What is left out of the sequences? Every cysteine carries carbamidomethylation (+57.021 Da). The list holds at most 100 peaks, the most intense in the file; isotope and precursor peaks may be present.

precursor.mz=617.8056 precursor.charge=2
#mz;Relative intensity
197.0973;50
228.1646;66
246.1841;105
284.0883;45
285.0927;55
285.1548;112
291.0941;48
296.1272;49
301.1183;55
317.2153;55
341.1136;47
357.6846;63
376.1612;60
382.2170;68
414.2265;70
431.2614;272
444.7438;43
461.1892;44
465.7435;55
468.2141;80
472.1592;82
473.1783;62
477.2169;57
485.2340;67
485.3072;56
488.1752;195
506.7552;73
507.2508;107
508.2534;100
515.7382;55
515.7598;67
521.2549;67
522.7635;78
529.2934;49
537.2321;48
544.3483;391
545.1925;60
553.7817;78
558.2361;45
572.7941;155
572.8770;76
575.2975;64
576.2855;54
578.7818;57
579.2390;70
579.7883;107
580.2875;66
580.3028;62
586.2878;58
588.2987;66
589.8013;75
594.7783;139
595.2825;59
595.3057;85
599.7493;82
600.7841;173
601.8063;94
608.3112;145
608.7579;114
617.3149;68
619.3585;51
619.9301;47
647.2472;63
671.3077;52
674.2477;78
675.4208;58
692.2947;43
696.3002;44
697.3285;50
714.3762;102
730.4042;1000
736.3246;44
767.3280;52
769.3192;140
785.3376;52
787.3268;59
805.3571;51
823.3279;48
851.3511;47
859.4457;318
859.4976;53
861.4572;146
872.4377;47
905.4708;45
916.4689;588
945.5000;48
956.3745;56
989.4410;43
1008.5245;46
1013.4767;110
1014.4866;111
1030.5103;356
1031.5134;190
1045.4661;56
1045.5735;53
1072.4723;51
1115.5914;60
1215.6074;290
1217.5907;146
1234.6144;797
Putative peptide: GFNGEGEINAVK
Posterior probability: 99%
Competing matches: n/a
Elemental formula: C53H83N15O19
Precursor mass error: -1.9 ppm
Intensity explained: 41%
Bond coverage: 8 of 11
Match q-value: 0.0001
Source protein: TonB-dependent receptor (CCNA_01859, A0A0H3C8C8)
Protein's organism: Caulobacter vibrioides
Interpreted peaks:
  246.1841 y2
  317.2153 y3
  431.2614 y4
  544.3483 y5
  730.4042 y7
  859.4457 y8
  916.4689 y9
  1030.5103 y10
  515.7598 y10^2
  376.1612 b4
  989.4410 b10
  414.2265 y4-NH3
  1013.4767 y10-NH3
  506.7552 y10-H2O^2
  507.2508 y10-NH3^2
  488.1752 b5-NH3
  545.1925 b6-NH3
  674.2477 b7-NH3
  787.3268 b8-NH3
  285.1548 internal NAV
  1014.4866 y10-NH3+i
  1031.5134 y10+i

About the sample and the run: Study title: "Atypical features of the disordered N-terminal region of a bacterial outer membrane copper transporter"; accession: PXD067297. Sampled organism(s): Caulobacter vibrioides NA1000. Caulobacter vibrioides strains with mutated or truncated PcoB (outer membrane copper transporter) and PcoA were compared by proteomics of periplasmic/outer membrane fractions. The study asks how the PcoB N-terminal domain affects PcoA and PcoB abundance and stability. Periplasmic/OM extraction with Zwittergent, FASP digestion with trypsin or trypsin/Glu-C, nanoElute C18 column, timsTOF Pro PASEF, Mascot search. Sample conditions: strain: NA1000; medium: PYE. Cleaved with trypsin. Spectra from timsTOF Pro.